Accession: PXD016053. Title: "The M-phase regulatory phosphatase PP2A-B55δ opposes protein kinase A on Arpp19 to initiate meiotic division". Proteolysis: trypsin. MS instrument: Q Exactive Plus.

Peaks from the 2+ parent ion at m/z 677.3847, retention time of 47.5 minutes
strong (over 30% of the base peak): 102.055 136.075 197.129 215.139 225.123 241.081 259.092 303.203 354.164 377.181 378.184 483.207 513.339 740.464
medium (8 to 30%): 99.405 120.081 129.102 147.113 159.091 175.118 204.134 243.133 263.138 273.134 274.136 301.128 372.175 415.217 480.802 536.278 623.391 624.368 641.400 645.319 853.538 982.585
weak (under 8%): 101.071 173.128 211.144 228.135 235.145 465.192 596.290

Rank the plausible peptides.
* ELEEIVQPIVGK: high, 99%

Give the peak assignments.
101.071 (Imm-Q), 102.055 (a1), 129.102 (y1-H2O), 147.113 (y1), 204.134 (y2), 211.144 (internal-PI), 215.139 (a2), 225.123 (b2-H2O), 228.135 (internal-VQ), 241.081 (internal-EE-H2O), 243.133 (b2), 259.092 (internal-EE), 303.203 (y3), 354.164 (b3-H2O), 372.175 (b3), 483.207 (b4-H2O), 513.339 (y5), 596.290 (b5-H2O), 624.368 (y6-NH3), 641.400 (y6), 740.464 (y7), 853.538 (y8), 982.585 (y9)

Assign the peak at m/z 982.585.
At m/z 982.585 the ion is y9, which denotes the last 9 residues (EIVQPIVGK), charge 1+.

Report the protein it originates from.
Endoplasmic reticulum chaperone BiP (hspa5, Q91883), residues 623 to 634; it is shared, with other genes numbering 4.